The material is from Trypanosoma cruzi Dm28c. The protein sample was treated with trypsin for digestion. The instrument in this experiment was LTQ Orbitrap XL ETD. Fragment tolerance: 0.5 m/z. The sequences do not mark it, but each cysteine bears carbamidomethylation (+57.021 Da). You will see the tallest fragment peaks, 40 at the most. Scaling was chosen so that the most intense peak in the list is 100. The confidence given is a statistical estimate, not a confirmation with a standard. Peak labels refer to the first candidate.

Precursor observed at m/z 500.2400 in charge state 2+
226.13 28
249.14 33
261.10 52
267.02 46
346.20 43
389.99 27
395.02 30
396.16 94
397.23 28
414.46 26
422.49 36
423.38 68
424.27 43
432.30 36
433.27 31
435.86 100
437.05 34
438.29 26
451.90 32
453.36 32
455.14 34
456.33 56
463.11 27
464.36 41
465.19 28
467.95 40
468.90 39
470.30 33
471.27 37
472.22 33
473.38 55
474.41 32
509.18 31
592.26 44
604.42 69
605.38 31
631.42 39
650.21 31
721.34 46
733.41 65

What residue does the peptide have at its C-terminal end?
Lysine (K)

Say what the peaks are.
261.10 (y2 +NK), 389.99 (y3 +E), 604.42 (y5 +IT), 733.41 (y6 +E), 435.86 (y7++ +H), 267.02 (b2 +[Acetyl]-SH), 396.16 (b3 +E), 509.18 (b4 +I), 249.14 (b2-H2O), 397.23 (b3 13C), 605.38 (y5 13C)

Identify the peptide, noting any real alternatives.
[Acetyl]-SHEITENK, 99%

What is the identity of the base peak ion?
m/z 435.86 represents y7++, namely the last 7 residues (HEITENK), charge 2+.

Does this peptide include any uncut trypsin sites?
No, none.

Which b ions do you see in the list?
b2, b3 and b4.